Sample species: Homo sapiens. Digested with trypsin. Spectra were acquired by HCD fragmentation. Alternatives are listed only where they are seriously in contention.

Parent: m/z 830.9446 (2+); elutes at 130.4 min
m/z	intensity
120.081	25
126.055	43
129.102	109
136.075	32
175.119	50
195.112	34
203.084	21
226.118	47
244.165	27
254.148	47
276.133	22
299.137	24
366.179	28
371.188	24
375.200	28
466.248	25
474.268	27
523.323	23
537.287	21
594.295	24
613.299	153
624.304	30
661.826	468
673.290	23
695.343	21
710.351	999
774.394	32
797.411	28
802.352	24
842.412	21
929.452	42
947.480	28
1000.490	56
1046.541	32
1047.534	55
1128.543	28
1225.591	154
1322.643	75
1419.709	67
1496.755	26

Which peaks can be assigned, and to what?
{"175.119": "y1", "594.295": "y5", "695.343": "y6", "842.412": "y7", "929.452": "y8", "1000.490": "y9", "1128.543": "y10", "1225.591": "y11", "613.299": "y11^2", "1322.643": "y12", "661.826": "y12^2", "1419.709": "y13", "710.351": "y13^2", "774.394": "y14^2", "195.112": "int(PP)", "226.118": "int(PQ)", "120.081": "immonium F"}

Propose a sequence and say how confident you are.
LKPPPQASFTSNAFR (confidence 0.99)

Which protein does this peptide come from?
Ashwin (C2orf49, Q9BVC5), residues 126 to 140.

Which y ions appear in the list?
y1, y5, y6, y7, y8, y9, y10, y11, y12, y13 and y14.

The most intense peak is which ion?
m/z 710.351 is identified as y13^2, representing the last 13 residues (PPPQASFTSNAFR), charge 2+.

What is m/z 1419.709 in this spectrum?
m/z 1419.709 is assigned as y13, that is, the last 13 residues (PPPQASFTSNAFR), charge 1+.